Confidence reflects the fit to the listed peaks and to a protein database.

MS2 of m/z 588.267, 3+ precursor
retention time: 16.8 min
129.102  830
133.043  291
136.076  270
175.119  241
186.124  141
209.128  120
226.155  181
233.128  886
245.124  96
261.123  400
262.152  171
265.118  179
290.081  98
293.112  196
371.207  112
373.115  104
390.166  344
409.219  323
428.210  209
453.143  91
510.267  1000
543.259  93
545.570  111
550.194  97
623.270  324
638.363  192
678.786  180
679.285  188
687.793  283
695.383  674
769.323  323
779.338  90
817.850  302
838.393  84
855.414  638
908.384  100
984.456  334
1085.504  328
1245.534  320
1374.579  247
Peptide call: KPYEC[+57.0215]TEC[+57.0215]GKTFSR
Confidence in the match: secure, 99%
Mods: carbamidomethylation on C5 and carbamidomethylation on C8
Calculated mass: 1761.7814 Da
Intensity explained: 92%
Bonds covered: 13 of 13
Precursor neutral mass: 1761.779 Da
Residues the ladder does not order: none
Identified fragments: 133.043 (immonium C(cam)), 136.076 (immonium Y), 175.119 (y_1), 186.124 (int GK), 209.128 (b_2-NH3), 226.155 (b_2), 233.128 (int PY-CO), 245.124 (y_2-NH3), 261.123 (int PY), 262.152 (y_2), 265.118 (int YE-CO), 290.081 (int EC[+57.0215]), 293.112 (int YE), 371.207 (b_3-H2O), 390.166 (int PYE), 409.219 (y_3), 428.210 (y_7++), 453.143 (int YEC[+57.0215]), 510.267 (y_4), 543.259 (y_9++), 545.570 (y_13+++), 550.194 (int PYEC[+57.0215]), 623.270 (y_10++), 638.363 (y_5), 678.786 (y_11-H2O++), 679.285 (y_11-NH3++), 687.793 (y_11++), 695.383 (y_6), 769.323 (y_12++), 779.338 (b_6), 817.850 (y_13++), 838.393 (y_7-NH3), 855.414 (y_7), 908.384 (b_7), 984.456 (y_8), 1085.504 (y_9), 1245.534 (y_10), 1374.579 (y_11)

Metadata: Sample conditions: run type: standard. Peptides were fragmented with HCD. These are synthetic peptides, not a digest.